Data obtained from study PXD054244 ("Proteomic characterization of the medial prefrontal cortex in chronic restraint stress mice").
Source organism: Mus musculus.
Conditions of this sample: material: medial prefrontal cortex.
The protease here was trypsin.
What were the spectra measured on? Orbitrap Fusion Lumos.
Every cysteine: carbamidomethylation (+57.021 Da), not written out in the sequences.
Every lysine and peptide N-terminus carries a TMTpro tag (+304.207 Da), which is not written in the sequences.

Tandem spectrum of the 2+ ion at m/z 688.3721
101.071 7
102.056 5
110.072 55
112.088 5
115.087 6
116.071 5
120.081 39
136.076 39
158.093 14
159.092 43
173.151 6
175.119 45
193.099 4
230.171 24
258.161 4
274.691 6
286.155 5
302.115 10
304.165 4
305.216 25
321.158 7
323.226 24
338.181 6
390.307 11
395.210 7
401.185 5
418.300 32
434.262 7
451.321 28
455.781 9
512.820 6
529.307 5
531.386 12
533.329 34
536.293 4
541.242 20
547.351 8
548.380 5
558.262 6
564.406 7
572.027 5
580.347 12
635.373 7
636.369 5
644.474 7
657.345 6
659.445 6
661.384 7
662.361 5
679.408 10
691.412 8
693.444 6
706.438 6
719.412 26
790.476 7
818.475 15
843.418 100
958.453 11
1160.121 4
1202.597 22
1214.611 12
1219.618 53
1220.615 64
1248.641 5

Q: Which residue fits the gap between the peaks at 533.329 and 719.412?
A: For a gap of 186.083, the match is tryptophan (W), with residue mass 186.079.

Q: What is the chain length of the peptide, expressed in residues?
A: Residues: 8.

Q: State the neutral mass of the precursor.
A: That works out to 1374.730 Da: (m/z − 1.00728) × 2.

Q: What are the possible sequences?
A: LDWVYGYR - confident, 99%

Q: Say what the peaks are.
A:
y1 +R 175.119
y2 +Y 338.181
y3 +G 395.210
y4 +Y 558.262
y5 +V 657.345
y6 +W 843.418
y7 +D 958.453
b1 +L 418.300
b2 +D 533.329
b3 +W 719.412
b4 +V 818.475
y1-NH3 158.093
y2-NH3 321.158
y4-NH3 541.242
a1 390.307
a3 691.412
a4 790.476
internal WV-CO 258.161
internal WV 286.155
internal DW 302.115
internal DWV 401.185
R-NH3 immonium 112.088
Y immonium 136.076
W immonium 159.092
whole tag 305.216

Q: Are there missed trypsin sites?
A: It has none.

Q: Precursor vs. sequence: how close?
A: The computed m/z is 688.3701; the error is therefore +2.9 ppm.